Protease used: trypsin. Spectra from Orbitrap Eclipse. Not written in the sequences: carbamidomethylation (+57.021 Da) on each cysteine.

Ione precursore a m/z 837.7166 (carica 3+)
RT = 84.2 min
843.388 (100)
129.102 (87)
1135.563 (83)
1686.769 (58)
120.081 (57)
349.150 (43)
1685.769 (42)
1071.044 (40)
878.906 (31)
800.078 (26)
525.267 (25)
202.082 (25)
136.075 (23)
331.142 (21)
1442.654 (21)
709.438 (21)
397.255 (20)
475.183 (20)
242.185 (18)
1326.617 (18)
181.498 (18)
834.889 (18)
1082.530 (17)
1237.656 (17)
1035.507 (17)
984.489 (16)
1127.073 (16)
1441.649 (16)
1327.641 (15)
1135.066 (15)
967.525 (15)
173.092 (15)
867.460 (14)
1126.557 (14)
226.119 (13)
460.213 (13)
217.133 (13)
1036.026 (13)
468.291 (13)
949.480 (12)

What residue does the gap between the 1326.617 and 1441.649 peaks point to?
The gap equals 115.032 and corresponds to aspartate (D), which has a residue mass of 115.027.

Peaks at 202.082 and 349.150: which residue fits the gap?
The residue matching the gap of 147.068 is phenylalanine (F), residue mass 147.068.

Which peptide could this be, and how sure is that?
{"NSFATAYAPFDDEDEEGALAHLK": "99%"}

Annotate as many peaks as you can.
843.388  y15(2+)
129.102  y1-H2O
1686.769  y15+i
120.081  Imm-F
349.150  b3
1685.769  y15
878.906  y16(2+)
202.082  b2
136.075  Imm-Y
331.142  b3-H2O
1442.654  y13+i
709.438  y7
397.255  y3
475.183  PFDD internal
242.185  y2-H2O
1326.617  y12
1441.649  y13
967.525  y9
173.092  AT internal
468.291  y4

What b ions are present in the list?
b2 and b3.

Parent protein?
Apicoplast-associated thioredoxin family protein Atrx1 (TGME49_312110, S8EUK3), residues 278 to 300.

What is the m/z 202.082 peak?
m/z 202.082 is assigned as b2, that is, the first 2 residues (NS), charge 1+.

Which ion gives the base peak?
The ion y15(2+) accounts for m/z 843.388: the last 15 residues (PFDDEDEEGALAHLK), charge 2+.